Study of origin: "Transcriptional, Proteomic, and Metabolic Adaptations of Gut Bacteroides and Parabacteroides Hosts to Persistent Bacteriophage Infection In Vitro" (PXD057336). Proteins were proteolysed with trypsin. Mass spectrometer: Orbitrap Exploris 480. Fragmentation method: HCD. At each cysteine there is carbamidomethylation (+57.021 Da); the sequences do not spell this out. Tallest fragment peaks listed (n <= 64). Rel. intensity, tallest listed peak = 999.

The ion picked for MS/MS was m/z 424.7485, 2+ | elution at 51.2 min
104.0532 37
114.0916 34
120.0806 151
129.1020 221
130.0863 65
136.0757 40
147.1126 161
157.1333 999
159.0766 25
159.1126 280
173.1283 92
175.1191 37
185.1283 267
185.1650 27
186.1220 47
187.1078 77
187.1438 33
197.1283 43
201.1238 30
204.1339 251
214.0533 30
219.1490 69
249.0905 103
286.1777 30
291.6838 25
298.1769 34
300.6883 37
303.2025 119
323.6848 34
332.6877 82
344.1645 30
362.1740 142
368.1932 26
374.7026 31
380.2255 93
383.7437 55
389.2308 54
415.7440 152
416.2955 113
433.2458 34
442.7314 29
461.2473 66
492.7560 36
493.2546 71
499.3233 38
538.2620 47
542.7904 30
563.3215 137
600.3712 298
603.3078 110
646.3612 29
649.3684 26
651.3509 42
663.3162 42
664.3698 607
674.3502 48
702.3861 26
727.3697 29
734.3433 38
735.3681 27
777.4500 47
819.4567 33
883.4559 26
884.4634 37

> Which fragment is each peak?
y1 = 147.11, y2 = 204.13, y3 = 303.20, y5 = 563.32, y6 = 664.37, y6 2+ = 332.69, y7 = 777.45, y7 2+ = 389.23, b2 = 185.13, b3 = 286.18, b7 = 702.39, y1-H2O = 129.10, y1-NH3 = 130.09, y2-H2O = 186.12, y2-NH3 = 187.11, y5-CH4SO = 499.32, y6-CH4SO = 600.37, y6-H2O = 646.36, y6-CH4SO 2+ = 300.69, y6-H2O 2+ = 323.68, y7-H2O 2+ = 380.23, a2 = 157.13, parent-H2O 2+ = 415.74, internal TM(+15.99) = 249.09, internal LTM(+15.99)-H2O = 344.16, internal LTM(+15.99) = 362.17, immonium M = 104.05

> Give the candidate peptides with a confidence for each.
ALTM(+15.99)LVGK
Est. probability: 0.99

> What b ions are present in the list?
b2, b3 and b7.

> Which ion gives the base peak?
The peak at m/z 157.1333 is the ion a2, which here means the first 2 residues (AL), charge 1+, minus CO.

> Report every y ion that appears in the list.
y1, y2, y3, y5, y6 and y7.

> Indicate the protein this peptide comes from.
Small ribosomal subunit protein uS15 (rpsO, A0A139L164, Bacteroides intestinalis), residues 55 to 62; it is shared, with other genes numbering 1.